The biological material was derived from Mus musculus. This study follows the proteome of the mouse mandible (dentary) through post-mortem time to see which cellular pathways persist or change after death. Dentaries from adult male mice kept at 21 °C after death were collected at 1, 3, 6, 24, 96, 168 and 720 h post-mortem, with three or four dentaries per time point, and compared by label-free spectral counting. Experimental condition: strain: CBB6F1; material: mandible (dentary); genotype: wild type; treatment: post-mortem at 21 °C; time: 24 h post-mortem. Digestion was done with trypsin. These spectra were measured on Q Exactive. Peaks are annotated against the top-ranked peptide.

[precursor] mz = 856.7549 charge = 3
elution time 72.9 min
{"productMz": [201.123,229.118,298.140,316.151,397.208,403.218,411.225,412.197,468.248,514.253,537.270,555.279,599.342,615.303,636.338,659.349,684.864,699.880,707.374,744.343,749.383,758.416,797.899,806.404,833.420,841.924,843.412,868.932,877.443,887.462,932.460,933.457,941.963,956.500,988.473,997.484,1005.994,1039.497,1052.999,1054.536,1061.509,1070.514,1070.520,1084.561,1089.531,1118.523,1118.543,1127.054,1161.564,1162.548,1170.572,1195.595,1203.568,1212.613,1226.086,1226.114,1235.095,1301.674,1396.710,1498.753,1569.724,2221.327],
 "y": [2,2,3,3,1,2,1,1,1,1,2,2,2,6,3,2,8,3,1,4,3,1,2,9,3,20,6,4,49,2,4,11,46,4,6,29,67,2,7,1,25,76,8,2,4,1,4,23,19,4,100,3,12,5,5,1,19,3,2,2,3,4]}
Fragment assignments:
- 1170.57: y20++
- 1070.51: y18++
- 1005.99: y17++
- 877.44: y15++
- 941.96: y16++
- 997.48: y17-NH3++
- 1061.51: y18-H2O++
- 1127.05: y19++
- 841.92: y14++
- 1235.10: y21++
- 1161.56: y20-H2O++
- 933.46: y16-NH3++
- 806.40: y13++
- 684.86: y11++
- 615.30: y5+
- 843.41: y7+
- 1226.09: y21-H2O++
- 1212.61: y10+
- 1118.54: y19-NH3++
- 868.93: y15-NH3++
- 744.34: y6+
- 956.50: y8+
- 316.15: b3+
- 298.14: b3-H2O+
- 1195.60: y10-NH3+
- 749.38: y12++
- 229.12: b2+
- 797.90: y13-NH3++
- 201.12: a2+
- 1084.56: y9+
- 411.23: b4-H2O+
- 514.25: y4+
Shortlist:
#1 VESLEQEAANERQQLVETHMAR, 99%
Modifications: none; Elemental formula: C105H174N34O39S; Calculated monoisotopic mass: 2567.2398 Da; Cleavages seen: 18 of 21; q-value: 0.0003; Source protein: Amyloid-beta precursor protein (App, P12023); Protein's organism: Mus musculus